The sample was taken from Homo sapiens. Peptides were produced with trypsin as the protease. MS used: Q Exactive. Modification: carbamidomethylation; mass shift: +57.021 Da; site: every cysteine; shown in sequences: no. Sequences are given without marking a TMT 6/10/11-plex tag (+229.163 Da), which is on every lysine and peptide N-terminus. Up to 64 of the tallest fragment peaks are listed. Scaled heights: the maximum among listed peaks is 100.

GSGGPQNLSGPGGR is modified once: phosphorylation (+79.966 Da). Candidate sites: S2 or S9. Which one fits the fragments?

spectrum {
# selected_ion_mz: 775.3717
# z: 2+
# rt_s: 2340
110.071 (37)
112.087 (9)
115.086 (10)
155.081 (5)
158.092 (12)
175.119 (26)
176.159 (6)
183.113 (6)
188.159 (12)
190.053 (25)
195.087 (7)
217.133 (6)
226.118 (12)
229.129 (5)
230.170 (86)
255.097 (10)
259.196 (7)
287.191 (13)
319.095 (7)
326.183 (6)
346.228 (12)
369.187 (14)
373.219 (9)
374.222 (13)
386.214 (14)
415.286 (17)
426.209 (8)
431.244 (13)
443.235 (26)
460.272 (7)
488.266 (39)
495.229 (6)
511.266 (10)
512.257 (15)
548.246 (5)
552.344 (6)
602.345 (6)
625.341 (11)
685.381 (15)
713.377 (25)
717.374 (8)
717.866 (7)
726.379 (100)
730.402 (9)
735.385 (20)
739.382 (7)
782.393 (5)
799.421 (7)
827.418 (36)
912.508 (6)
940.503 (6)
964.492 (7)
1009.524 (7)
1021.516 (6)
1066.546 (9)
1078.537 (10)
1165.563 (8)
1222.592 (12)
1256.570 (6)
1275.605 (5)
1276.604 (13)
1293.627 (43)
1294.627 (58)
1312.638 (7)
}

The observation of b(4) at 488.266, b(6) at 713.377 and b(7) at 827.418 is consistent with S9 and inconsistent with S2. The modification is located at S9, i.e. GSGGPQNLS[+79.9663]GPGGR.

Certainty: 0.99
Peak annotations: 112.09 (imm(R-NH3)), 155.08 (internal GP), 158.09 (y(1)-NH3), 175.12 (y(1)), 226.12 (internal PQ), 230.17 (intact tag), 259.20 (a(1)), 287.19 (b(1)), 346.23 (a(2)), 369.19 (y(4)-NH3), 374.22 (b(2)), 386.21 (y(4)), 426.21 (y(5)-NH3), 431.24 (b(3)), 443.24 (y(5)), 460.27 (a(4)), 488.27 (b(4)), 511.27 (y(11)-H3PO4²⁺), 512.26 (y(6)-H3PO4), 625.34 (y(7)-H3PO4), 685.38 (a(6)), 713.38 (b(6)), 726.38 (prec-H3PO4²⁺), 739.38 (y(8)-H3PO4), 799.42 (a(7)), 827.42 (b(7)), 912.51 (a(8)), 940.50 (b(8)), 964.49 (y(10)-H3PO4), 1009.52 (b(9)-H3PO4), 1021.52 (y(11)-H3PO4), 1066.55 (b(10)-H3PO4), 1078.54 (y(12)-H3PO4), 1165.56 (y(13)-H3PO4)